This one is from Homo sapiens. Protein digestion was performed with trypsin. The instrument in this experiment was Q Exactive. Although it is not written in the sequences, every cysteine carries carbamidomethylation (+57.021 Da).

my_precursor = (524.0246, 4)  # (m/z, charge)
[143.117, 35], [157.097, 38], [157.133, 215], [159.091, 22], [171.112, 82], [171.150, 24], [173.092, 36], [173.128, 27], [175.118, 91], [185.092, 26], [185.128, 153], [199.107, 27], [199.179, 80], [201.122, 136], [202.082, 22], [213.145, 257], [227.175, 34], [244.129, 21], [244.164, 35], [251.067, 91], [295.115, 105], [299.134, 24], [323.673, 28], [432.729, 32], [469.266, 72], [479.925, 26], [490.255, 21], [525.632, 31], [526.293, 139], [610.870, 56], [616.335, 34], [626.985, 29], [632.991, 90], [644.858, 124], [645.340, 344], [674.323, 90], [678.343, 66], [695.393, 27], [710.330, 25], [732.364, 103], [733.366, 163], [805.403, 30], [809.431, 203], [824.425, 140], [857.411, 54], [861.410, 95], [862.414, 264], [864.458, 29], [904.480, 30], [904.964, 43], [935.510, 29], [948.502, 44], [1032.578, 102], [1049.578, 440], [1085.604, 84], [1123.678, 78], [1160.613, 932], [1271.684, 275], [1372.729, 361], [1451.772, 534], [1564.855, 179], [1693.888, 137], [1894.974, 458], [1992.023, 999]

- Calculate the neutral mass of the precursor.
  Neutral mass = 4 × (m/z − 1.00728) = 2092.069 Da.

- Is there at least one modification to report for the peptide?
  No modifications to list.

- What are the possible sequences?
  1) TPSNELYKPLRAEGTNFR, 0.99

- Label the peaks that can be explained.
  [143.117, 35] unassigned, [157.097, 38] int PS-CO, [157.133, 215] unassigned, [159.091, 22] unassigned, [171.112, 82] a2, [171.150, 24] unassigned, [173.092, 36] unassigned, [173.128, 27] unassigned, [175.118, 91] y1, [185.092, 26] int PS, [185.128, 153] unassigned, [199.107, 27] b2, [199.179, 80] unassigned, [201.122, 136] unassigned, [202.082, 22] int SN, [213.145, 257] unassigned, [227.175, 34] unassigned, [244.129, 21] unassigned, [244.164, 35] unassigned, [251.067, 91] unassigned, [295.115, 105] unassigned, [299.134, 24] int PSN, [323.673, 28] unassigned, [432.729, 32] unassigned, [469.266, 72] unassigned, [479.925, 26] unassigned, [490.255, 21] unassigned, [525.632, 31] unassigned, [526.293, 139] unassigned, [610.870, 56] unassigned, [616.335, 34] unassigned, [626.985, 29] unassigned, [632.991, 90] unassigned, [644.858, 124] y11 2+, [645.340, 344] unassigned, [674.323, 90] unassigned, [678.343, 66] unassigned, [695.393, 27] unassigned, [710.330, 25] unassigned, [732.364, 103] unassigned, [733.366, 163] unassigned, [805.403, 30] unassigned, [809.431, 203] unassigned, [824.425, 140] unassigned, [857.411, 54] unassigned, [861.410, 95] unassigned, [862.414, 264] unassigned, [864.458, 29] unassigned, [904.480, 30] y15 2+, [904.964, 43] unassigned, [935.510, 29] unassigned, [948.502, 44] unassigned, [1032.578, 102] unassigned, [1049.578, 440] unassigned, [1085.604, 84] unassigned, [1123.678, 78] unassigned, [1160.613, 932] y10, [1271.684, 275] y11-NH3, [1372.729, 361] unassigned, [1451.772, 534] y12, [1564.855, 179] y13, [1693.888, 137] y14, [1894.974, 458] y16, [1992.023, 999] y17

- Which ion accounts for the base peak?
  The annotation at m/z 1992.023 is y17, which stands for the last 17 residues (PSNELYKPLRAEGTNFR), charge 1+.